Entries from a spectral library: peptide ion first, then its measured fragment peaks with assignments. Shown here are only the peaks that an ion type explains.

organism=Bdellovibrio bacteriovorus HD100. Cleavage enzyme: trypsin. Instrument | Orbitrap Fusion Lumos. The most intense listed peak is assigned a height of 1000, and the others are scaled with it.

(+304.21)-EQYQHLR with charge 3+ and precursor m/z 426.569
110.0711; 183 "Imm-H"
136.0755; 620 "Imm-Y"
175.1187; 343 "y1"
213.1342; 135 "y3++"
223.1552; 61 "internal HL-CO"
251.1497; 110 "internal HL"
268.6492; 85 "y4-NH3++"
271.1758; 69 "y2-NH3"
288.2025; 363 "y2"
305.2141; 251 "tag ion"
358.6955; 23 "y5++"
379.2090; 38 "internal QHL"
406.2621; 126 "a1"
408.2340; 118 "y3-NH3"
414.2120; 44 "y6-NH3++"
434.2572; 1000 "b1"
534.3219; 131 "a2"
535.3065; 95 "y4-H2O"
536.2926; 440 "y4-NH3"
553.3196; 533 "y4"
562.3154; 785 "b2"
697.3860; 103 "a3"
699.3552; 70 "y5-NH3"
708.3533; 33 "b3-NH3"
716.3825; 290 "y5"
725.3785; 168 "b3"
825.4451; 28 "a4"
827.4158; 128 "y6-NH3"
844.4393; 140 "y6"
853.4340; 69 "b4"
Conf.: 0.99

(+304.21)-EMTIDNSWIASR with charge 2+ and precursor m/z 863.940
245.1235; 38 "y2-NH3"
262.1501; 34 "y2"
305.2134; 98 "tag ion"
316.1608; 56 "y3-NH3"
333.1869; 100 "y3"
388.1602; 28 "internal NSW"
406.2617; 62 "a1"
429.2444; 34 "y4-NH3"
434.2564; 254 "b1"
446.2729; 34 "y4"
565.2960; 109 "b2"
632.3524; 66 "y5"
666.3432; 152 "b3"
719.3810; 58 "y6"
779.4280; 81 "b4"
815.4150; 39 "y7-H2O"
816.3973; 56 "y7-NH3"
833.4244; 1000 "y7"
854.9320; 146 "precursor-H2O++"
894.4590; 292 "b5"
948.4486; 144 "y8"
1008.4999; 66 "b6"
1061.5344; 120 "y9"
1077.5166; 71 "b7-H2O"
1095.5304; 180 "b7"
1162.5837; 177 "y10"
1253.6097; 51 "a8"
1263.5903; 53 "b8-H2O"
1281.6042; 56 "b8"
1293.6246; 267 "y11"
1394.6979; 43 "b9"
Conf.: 0.99

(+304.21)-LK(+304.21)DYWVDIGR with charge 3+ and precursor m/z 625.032
215.1131; 62 "y2-NH3"
305.2138; 69 "tag ion"
328.1963; 35 "y3-NH3"
345.2236; 1000 "y3"
390.3036; 41 "a1"
418.2986; 105 "b1"
425.8053; 30 "b2++"
443.2234; 31 "y4-NH3"
460.2503; 84 "y4"
483.3170; 246 "b3++"
559.3178; 49 "y5"
564.8495; 189 "b4++"
657.8887; 142 "b5++"
707.4221; 61 "b6++"
728.3977; 57 "y9++"
745.3994; 75 "y6"
764.9352; 364 "b7++"
908.4592; 415 "y7"
1023.4871; 79 "y8"
Conf.: 0.99

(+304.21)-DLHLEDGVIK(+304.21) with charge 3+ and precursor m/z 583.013
110.0711; 389 "Imm-H"
215.1390; 28 "internal LE-CO"
223.1552; 30 "internal LH-CO"
243.1340; 19 "internal LE"
251.1496; 79 "internal LH"
272.1236; 12 "internal DGV"
305.2140; 53 "tag ion"
335.6955; 995 "b3++"
392.2378; 186 "b4++"
415.1824; 35 "internal LEDG"
420.2412; 421 "b1"
451.3197; 618 "y1"
456.7590; 205 "b5++"
495.2197; 20 "internal HLED"
505.3299; 66 "a2"
514.2716; 256 "b6++"
533.3253; 1000 "b2"
542.7829; 563 "b7++"
564.4038; 551 "y2"
607.8561; 27 "y8++"
642.3889; 111 "a3"
663.4730; 67 "y3"
670.3842; 348 "b3"
720.4940; 209 "y4"
755.4770; 15 "a4"
783.4647; 31 "b4"
817.5172; 14 "y5-H2O"
835.5194; 163 "y5"
912.5116; 16 "b5"
946.5527; 36 "y6-H2O"
964.5634; 119 "y6"
1027.5334; 27 "b6"
1077.6495; 45 "y7"
1084.5583; 28 "b7"
1155.6373; 27 "a8"
1183.6346; 20 "b8"
Conf.: 0.99